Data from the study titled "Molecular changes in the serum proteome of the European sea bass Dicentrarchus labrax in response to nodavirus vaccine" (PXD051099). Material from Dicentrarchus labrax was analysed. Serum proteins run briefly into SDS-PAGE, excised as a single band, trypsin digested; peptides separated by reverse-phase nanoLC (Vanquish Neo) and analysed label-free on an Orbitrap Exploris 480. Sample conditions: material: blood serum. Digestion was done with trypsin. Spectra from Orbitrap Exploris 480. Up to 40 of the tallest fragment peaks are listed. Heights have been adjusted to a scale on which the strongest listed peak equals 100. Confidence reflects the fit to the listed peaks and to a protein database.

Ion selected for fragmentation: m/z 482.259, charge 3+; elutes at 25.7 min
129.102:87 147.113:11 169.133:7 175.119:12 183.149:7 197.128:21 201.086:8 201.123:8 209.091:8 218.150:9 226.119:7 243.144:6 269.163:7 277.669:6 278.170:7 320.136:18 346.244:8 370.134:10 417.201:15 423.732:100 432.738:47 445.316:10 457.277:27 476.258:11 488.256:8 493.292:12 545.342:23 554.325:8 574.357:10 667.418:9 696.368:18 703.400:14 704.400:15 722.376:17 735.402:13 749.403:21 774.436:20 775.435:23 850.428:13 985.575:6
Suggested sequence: QLEVKQEDLNTK (confidence 60%)
Precursor neutral mass: 1443.755 Da
Peak identities: 147.11 [y1 +K], 488.26 [y8^2], 129.10 [y1-H2O], 457.28 [y4-H2O], 476.26 [precursor-H2O^3]
Likely co-fragmented peptide: NKITPLAEEVKAK/3 at m/z 480.95, with 218.15 [y2], 243.14 [b2], 346.24 [y3], 445.32 [y4], 574.36 [y5], 667.42 [b6], 703.40 [y6], 774.44 [y7]